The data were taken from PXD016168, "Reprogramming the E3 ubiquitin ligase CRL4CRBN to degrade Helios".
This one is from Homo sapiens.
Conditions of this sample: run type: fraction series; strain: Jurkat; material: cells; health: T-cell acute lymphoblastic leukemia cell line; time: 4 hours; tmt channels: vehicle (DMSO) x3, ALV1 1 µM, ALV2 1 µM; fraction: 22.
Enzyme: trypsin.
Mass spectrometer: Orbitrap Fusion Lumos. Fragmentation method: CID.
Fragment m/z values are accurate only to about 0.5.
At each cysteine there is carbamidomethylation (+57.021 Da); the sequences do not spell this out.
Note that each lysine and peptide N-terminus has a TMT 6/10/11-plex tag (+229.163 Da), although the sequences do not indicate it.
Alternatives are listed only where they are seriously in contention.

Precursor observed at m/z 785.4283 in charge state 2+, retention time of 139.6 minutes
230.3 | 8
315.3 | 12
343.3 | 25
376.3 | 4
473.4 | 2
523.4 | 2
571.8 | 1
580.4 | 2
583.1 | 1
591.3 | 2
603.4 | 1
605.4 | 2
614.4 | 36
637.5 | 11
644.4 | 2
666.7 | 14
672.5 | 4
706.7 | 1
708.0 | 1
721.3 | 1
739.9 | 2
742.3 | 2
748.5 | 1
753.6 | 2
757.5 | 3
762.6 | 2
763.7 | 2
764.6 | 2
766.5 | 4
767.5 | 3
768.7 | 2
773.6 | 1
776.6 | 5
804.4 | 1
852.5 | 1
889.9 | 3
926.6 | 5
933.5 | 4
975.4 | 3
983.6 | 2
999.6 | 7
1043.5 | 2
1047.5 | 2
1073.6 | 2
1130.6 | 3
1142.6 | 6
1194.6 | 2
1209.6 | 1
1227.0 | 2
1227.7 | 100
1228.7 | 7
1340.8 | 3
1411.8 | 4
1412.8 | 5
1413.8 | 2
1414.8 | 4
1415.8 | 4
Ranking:
- IPGFCEGGFK	very high, 99%
Mods: only the fixed ones; Formula: C67[13C]8H114N14[15N]2O18S; Theoretical neutral mass: 1568.8427 Da; Precursor mass error: -0.4 ppm; Share of listed intensity explained: 67%; Backbone bonds with an ion: 8 of 9; Source protein: Serine incorporator 3 (SERINC3, Q13530); Measured neutral mass: 1568.842 Da; Order not fixed by the main ion series: G3-F4
Fragment annotation:
a1: 315.3
b1: 343.3
y1: 376.3
y2: 523.4
y3: 580.4
y9(2+): 614.4
y4: 637.5
b4: 644.4
y5-18: 748.5
y5: 766.5
precursor-18(2+): 776.6
y6: 926.6
b6: 933.5
b8: 1047.5
y8: 1130.6
b9: 1194.6
y9: 1227.7
y9 isotope: 1228.7